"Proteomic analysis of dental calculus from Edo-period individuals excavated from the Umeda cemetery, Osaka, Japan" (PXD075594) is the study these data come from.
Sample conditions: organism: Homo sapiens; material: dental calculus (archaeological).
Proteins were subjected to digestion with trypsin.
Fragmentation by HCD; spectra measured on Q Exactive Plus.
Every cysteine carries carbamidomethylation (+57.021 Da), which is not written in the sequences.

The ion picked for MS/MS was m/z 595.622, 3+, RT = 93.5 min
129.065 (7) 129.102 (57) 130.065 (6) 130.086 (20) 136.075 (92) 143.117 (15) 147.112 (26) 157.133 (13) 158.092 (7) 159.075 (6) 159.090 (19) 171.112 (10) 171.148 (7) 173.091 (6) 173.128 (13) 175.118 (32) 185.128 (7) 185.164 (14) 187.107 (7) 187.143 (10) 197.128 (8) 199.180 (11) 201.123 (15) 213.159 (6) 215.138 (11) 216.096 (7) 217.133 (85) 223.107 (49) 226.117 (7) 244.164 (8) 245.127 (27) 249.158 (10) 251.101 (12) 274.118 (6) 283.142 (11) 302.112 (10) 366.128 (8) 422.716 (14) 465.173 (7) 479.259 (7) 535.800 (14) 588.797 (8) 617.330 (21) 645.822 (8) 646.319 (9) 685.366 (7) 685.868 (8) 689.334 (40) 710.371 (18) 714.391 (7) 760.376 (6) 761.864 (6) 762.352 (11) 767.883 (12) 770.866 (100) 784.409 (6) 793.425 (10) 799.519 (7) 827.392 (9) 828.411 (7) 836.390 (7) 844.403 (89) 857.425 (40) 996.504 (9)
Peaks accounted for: 175.118 y(1) +R, 422.716 y(7) 2+, 479.259 y(8) 2+ +L, 535.800 y(9) 2+ +L, 617.330 y(10) 2+ +Y, 710.371 y(11) 2+ +W, 767.883 y(12) 2+ +D, 251.101 b(2) +SY, 366.128 b(3) +D, 762.352 b(12) 2+, 158.092 y(1)-NH3, 827.392 y(7)-NH3, 223.107 a(2), 465.173 internal YDW, 136.075 imm Y, 159.090 imm W
Match: SYDWYLLPAEERSR
Confidence: near certain
Elemental formula: C81H117N21O25
Theoretical neutral mass: 1783.8529 Da
Matched intensity: 29%
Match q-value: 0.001
Measured neutral mass: 1783.844 Da